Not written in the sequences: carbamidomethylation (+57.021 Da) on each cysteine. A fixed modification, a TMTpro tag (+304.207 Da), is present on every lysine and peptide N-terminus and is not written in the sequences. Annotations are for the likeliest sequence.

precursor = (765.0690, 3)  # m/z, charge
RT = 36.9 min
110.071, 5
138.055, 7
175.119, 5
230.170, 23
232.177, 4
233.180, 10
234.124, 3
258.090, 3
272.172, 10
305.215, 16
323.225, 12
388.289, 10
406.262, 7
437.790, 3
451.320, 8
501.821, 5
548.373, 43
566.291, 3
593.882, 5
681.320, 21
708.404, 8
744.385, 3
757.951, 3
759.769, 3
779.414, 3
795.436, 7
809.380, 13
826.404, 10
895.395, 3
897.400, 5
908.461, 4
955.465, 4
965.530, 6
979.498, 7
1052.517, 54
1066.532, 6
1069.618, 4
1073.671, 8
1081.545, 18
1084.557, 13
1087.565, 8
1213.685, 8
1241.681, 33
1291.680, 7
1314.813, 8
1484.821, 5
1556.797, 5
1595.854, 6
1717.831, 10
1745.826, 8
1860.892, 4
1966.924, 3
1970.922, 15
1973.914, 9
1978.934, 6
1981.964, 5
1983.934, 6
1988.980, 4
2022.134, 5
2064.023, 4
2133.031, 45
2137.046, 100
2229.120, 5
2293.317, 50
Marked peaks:
* 451.320 = y1 +K
* 548.373 = y2 +P
* 708.404 = y3 +C
* 795.436 = y4 +S
* 955.465 = y5 +C
* 1052.517 = y6 +P
* 1484.821 = y7 +K
* 406.262 = b1 +T
* 566.291 = b2 +C
* 681.320 = b3 +D
* 809.380 = b4 +Q
* 1241.681 = b5 +K
* 1745.826 = b9
* 1595.854 = y8-NH3
* 1213.685 = a5
* 1717.831 = a9
* 305.215 = cleaved tag
Interpretation: TCDQKPCSCPK
Confidence: secure
Share of listed intensity explained: 34%; Bonds covered: 10 of 10; Order taken from the database: none

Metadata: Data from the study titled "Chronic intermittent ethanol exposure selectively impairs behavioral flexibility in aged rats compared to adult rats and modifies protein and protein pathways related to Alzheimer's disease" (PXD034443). The sample derives from Rattus norvegicus. Sample conditions: material: hippocampus; time: young adult (8 weeks old at start); tmt mix: ethanol gavage and water gavage rats; fraction: 7. Proteolytic enzyme: trypsin. Run on Q Exactive HF.